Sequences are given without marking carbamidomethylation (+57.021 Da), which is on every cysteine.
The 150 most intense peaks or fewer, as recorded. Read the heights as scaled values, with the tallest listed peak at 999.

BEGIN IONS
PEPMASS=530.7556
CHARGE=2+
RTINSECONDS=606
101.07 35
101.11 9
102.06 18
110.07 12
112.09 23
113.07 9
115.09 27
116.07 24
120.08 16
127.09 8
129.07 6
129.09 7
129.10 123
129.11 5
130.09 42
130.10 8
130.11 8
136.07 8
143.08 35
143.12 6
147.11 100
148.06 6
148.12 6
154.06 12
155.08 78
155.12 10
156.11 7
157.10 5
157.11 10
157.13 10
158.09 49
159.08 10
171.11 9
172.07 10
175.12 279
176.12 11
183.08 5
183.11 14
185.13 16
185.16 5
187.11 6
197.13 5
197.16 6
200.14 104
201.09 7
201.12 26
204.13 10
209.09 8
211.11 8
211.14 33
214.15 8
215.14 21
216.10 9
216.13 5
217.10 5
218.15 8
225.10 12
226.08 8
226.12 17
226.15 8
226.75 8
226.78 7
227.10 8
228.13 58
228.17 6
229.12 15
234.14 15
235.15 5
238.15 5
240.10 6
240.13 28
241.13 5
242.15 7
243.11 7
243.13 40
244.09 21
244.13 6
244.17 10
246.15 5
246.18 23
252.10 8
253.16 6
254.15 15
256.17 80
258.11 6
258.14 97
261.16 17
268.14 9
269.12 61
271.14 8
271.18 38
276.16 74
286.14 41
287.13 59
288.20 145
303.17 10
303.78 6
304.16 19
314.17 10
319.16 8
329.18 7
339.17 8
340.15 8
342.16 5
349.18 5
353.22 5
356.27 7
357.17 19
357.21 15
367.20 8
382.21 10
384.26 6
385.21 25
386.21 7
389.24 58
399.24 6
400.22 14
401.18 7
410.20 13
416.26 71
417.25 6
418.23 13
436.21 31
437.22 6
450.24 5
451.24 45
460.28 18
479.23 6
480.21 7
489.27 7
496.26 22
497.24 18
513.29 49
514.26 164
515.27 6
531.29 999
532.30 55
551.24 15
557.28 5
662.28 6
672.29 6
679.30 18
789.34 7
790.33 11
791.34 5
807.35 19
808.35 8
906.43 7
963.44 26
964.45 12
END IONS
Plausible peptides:
1. PGVQQDSSSR, almost certain, 99%
Molecular formula: C41H69N15O18 | Monoisotopic mass: 1059.4945 Da | Precursor error: +2.0 ppm | Intensity explained: 17% | Backbone bonds with an ion: 8 of 9 | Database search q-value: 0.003 | Observed mass: 1059.497 Da | Residues the ladder does not order: none
Peak labels:
ion	m/z
y1	175.12
y3	349.18
y4	436.21
y5	551.24
y6	679.30
y6^2	340.15
y7	807.35
y8	906.43
y9	963.44
b2	155.08
b3	254.15
b4	382.21
y1-H2O	157.11
y1-NH3	158.09
y6-NH3	662.28
y7-H2O	789.34
y7-NH3	790.33
a2	127.09
a3	226.15
imm(Q)	101.07
imm(R-NH3)	112.09
imm(R)	129.11
y1 iso1	176.12
y4 iso1	437.22
y7 iso1	808.35
y9 iso1	964.45

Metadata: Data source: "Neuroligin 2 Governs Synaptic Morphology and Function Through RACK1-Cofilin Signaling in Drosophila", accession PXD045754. The sample comes from Drosophila melanogaster. Recorded for this sample: extract: affinity pull-down. The peptides come from proteins digested with trypsin. Precursors were fragmented using HCD; instrument: Q Exactive.